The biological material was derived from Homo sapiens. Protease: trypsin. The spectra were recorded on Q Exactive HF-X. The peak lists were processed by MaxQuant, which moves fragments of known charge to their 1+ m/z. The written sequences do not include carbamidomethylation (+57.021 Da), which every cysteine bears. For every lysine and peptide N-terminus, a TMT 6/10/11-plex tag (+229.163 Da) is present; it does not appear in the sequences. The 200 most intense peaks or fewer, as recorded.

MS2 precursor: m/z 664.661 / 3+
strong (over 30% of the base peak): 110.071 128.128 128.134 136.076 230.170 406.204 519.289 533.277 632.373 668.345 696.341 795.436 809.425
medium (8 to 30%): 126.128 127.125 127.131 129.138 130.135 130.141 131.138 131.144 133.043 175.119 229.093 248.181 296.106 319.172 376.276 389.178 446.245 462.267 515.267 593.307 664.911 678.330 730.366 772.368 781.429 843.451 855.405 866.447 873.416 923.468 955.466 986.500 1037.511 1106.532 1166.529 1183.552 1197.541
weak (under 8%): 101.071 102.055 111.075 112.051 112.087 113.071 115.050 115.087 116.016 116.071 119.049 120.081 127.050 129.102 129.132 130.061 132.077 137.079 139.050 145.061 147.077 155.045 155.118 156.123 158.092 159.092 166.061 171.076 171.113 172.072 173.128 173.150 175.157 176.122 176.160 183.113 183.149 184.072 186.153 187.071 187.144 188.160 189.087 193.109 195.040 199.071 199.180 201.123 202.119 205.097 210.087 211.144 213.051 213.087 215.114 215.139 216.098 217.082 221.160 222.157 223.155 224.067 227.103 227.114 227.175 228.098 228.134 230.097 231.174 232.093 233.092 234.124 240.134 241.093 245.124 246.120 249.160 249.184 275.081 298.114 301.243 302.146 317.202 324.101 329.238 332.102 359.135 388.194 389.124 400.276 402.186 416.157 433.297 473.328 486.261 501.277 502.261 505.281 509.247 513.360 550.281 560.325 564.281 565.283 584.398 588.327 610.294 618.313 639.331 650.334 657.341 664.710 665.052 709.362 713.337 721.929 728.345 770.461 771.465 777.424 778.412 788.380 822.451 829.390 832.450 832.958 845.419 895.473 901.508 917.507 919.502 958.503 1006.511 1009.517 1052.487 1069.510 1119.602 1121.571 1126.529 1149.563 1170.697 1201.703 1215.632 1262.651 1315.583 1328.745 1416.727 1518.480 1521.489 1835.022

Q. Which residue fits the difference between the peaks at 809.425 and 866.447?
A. The gap equals 57.022 and corresponds to glycine (G), which has a residue mass of 57.021.

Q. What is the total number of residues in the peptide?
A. The peptide is 16 residues long.

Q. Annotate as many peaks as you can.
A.
175.12  y1 +R
319.17  y3 +GS
406.20  y4 +S
519.29  y5 +L
632.37  y6 +I
795.44  y7 +Y
955.47  y8 +C
1069.51  y9 +N
1126.53  y10 +G
1183.55  y11 +G
317.20  b1 +S
446.25  b2 +E
533.28  b3 +S
696.34  b4 +Y
809.43  b5 +I
866.45  b6 +G
923.47  b7 +G
1037.51  b8 +N
1197.54  b9 +C
158.09  y1-NH3
245.12  y2-NH3
302.15  y3-NH3
388.19  y4-H2O
389.18  y4-NH3
501.28  y5-H2O
502.26  y5-NH3
777.42  y7-H2O
778.41  y7-NH3
1052.49  y9-NH3
1166.53  y11-NH3
829.39  y15-H2O++
515.27  b3-H2O
678.33  b4-H2O
505.28  a3
668.35  a4
781.43  a5
895.47  a7
1009.52  a8
115.05  int GG
127.05  int SG-H2O
145.06  int SG
171.11  int IG
172.07  int GN
173.13  int LS-CO
183.11  int LS-H2O
189.09  int ES-CO
199.07  int ES-H2O
199.18  int IL-CO
201.12  int LS
217.08  int ES
227.18  int IL
228.13  int IGG
229.09  int GGN
232.09  int SGS
275.08  int NC
296.11  int CY-CO
324.10  int CY
332.10  int GNC
389.12  int GGNC
102.06  imm E
112.09  imm R-NH3
133.04  imm C(cam)
136.08  imm Y
230.17  intact tag
126.13  reporter
127.13  reporter
127.13  reporter
128.13  reporter
128.13  reporter
129.13  reporter
129.14  reporter
130.14  reporter
130.14  reporter
131.14  reporter
131.14  reporter
137.08  imm Y M+1
176.12  y1 M+1
230.10  int GGN M+1
231.17  intact tag M+1

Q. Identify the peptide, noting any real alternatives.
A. SESYIGGNCYILSGSR - 0.99